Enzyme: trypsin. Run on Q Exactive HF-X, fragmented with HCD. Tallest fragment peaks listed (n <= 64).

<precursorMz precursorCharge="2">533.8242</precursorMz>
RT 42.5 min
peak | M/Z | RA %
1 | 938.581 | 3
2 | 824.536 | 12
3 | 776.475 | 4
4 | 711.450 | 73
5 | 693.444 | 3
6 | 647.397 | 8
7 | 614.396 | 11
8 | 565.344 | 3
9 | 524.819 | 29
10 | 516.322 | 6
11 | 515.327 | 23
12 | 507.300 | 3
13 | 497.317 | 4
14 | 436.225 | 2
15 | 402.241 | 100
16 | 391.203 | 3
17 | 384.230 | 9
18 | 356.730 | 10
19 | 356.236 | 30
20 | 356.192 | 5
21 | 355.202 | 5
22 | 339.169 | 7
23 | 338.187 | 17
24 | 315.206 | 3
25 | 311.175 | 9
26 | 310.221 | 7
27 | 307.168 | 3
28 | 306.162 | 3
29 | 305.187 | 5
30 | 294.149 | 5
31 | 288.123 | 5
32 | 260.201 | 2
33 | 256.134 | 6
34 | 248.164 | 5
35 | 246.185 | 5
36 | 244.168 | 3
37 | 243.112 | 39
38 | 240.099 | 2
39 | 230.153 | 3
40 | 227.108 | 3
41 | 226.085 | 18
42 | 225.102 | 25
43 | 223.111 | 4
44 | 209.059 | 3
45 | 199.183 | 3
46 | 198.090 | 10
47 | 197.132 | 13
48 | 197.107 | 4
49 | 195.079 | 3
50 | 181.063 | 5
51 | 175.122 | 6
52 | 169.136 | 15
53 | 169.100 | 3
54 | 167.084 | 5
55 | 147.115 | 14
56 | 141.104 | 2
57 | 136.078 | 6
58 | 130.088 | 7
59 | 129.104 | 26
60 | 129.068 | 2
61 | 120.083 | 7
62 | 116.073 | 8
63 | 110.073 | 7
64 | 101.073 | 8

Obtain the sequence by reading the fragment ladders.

Neutral precursor mass: 1065.634 Da, from m/z 533.8242 at charge 2+.

Reading from the C-terminal end, the y series starts at water plus a proton (19.018):
y1 147.115: +128.097 = K
y2 248.164: +101.049 = T
y3 305.187: +57.023 = G
y4 402.241: +97.054 = P
y5 515.327: +113.086 = L/I
y6 614.396: +99.069 = V
y7 711.450: +97.054 = P
y8 824.536: +113.086 = L/I
y9 938.581: +114.045 = N
From the last y ion to the intact peptide (MH+): 128.06 = Q

The peptide in the match is QNLPVLPGTK, at 1065.618 Da by calculation. Caveat: nothing in these steps tells L from I.

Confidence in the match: 99%
Ions assigned:
mz,ion
147.115,y1
248.164,y2
305.187,y3
402.241,y4
515.327,y5
614.396,y6
711.450,y7
824.536,y8
938.581,y9
243.112,b2
129.104,y1-H2O
130.088,y1-NH3
230.153,y2-H2O
384.230,y4-H2O
497.317,y5-H2O
693.444,y7-H2O
225.102,b2-H2O
226.085,b2-NH3
338.187,b3-H2O
339.169,b3-NH3
436.225,b4-NH3
647.397,b6-H2O
101.073,a1
524.819,p-H2O^2
169.136,PV-CO internal
197.132,PV internal
256.134,PGT internal
565.344,PVLPGT internal